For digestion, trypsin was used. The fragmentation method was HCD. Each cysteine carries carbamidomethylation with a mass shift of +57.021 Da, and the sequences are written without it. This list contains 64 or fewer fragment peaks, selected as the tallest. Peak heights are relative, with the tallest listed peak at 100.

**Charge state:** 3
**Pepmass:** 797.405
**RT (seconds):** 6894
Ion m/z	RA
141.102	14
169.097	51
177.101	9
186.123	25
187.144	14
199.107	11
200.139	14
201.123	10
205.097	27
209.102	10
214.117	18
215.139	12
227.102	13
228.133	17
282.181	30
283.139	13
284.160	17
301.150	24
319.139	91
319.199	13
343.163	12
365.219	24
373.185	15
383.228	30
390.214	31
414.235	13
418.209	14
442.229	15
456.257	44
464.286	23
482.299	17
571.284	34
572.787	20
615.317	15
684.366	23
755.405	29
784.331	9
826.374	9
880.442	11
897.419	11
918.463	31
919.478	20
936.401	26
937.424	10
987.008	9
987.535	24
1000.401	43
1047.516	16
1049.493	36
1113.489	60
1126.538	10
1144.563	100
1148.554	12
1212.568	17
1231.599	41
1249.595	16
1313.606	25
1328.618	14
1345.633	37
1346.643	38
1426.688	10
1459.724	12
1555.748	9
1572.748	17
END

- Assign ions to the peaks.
  y10: 1144.563
b3: 319.139
y4: 456.257
y11: 1231.599
y12 isotope: 1346.643
y12: 1345.633
y5: 571.284
y8: 918.463
a4: 390.214
y7: 755.405
b2: 205.097
int. NV-CO: 186.123
int. SVN: 301.150
y6: 684.366
y10++: 572.787
int. NV: 214.117
y14: 1572.748
int. NL: 228.133
y9: 1047.516
b6-NH3: 615.317
b4: 418.209
int. NL-CO: 200.139
y12-NH3: 1328.618
int. TL-CO: 187.144
int. LSVN: 414.235
int. PE: 227.102
int. SVN-H2O: 283.139
y3: 319.199
int. TL: 215.139
int. PE-CO: 199.107
int. VT: 201.123
y10-H2O: 1126.538
int. HA: 209.102
y18++: 987.008
a2: 177.101
y14-NH3: 1555.748

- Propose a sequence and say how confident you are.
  {"FGNVTLSVNLNSPEYAIDHATK": 0.99}

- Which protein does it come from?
  FecR protein domain-containing protein (Bd3031, Q6MIW4, Bdellovibrio bacteriovorus), residues 758 to 779.